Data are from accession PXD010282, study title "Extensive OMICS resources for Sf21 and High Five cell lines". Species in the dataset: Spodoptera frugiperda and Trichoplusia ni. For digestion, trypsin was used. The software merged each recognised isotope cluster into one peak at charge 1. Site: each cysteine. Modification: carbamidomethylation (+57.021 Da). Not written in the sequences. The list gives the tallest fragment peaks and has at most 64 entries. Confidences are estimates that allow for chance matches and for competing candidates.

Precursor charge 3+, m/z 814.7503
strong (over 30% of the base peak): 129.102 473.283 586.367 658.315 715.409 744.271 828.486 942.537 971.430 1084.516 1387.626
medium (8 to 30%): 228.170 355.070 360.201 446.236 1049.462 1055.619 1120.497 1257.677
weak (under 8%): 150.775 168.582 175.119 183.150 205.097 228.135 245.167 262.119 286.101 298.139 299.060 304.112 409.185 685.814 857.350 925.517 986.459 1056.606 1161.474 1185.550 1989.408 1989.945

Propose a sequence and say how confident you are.
VKPAEEDSDITSDINLELLNAR, 98%

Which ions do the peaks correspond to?
175.12,y(1)
228.14,int(IN)
228.17,b(2)
286.10,int(TSD-H2O)
298.14,int(PAE)
304.11,int(TSD)
360.20,y(3)
473.28,y(4)
586.37,y(5)
715.41,y(6)
828.49,y(7)
925.52,y(8)-NH3
942.54,y(8)
971.43,b(9)
1055.62,y(9)
1084.52,b(10)
1257.68,y(11)
1387.63,b(13)

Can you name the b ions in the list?
b2, b9, b10 and b13.

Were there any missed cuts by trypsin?
Zero.